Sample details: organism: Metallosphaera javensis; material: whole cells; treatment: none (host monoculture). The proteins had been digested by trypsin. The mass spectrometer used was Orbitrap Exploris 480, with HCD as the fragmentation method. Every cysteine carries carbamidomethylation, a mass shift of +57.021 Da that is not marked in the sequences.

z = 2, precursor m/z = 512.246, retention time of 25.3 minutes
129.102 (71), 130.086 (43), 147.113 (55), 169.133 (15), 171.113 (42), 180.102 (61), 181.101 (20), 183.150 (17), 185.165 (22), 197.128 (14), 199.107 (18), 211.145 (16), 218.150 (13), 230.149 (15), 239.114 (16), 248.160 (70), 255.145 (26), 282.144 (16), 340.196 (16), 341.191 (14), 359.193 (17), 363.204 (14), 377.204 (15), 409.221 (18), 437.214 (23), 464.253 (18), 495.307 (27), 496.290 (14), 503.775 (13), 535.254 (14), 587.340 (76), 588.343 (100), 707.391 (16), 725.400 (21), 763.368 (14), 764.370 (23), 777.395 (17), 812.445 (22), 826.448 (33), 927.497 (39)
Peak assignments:
147.11,y1
218.15,y2
535.25,y5
763.37,y7
129.10,y1-H2O
130.09,y1-NH3
197.13,b2-CH4SO
Plausible peptides:
1) LM[Oxidation]EVGMEAK, probability 0.90
Formula: C42H74N10O15S2; Calculated mass: 1022.4777 Da; Backbone bonds with an ion: 4 of 8; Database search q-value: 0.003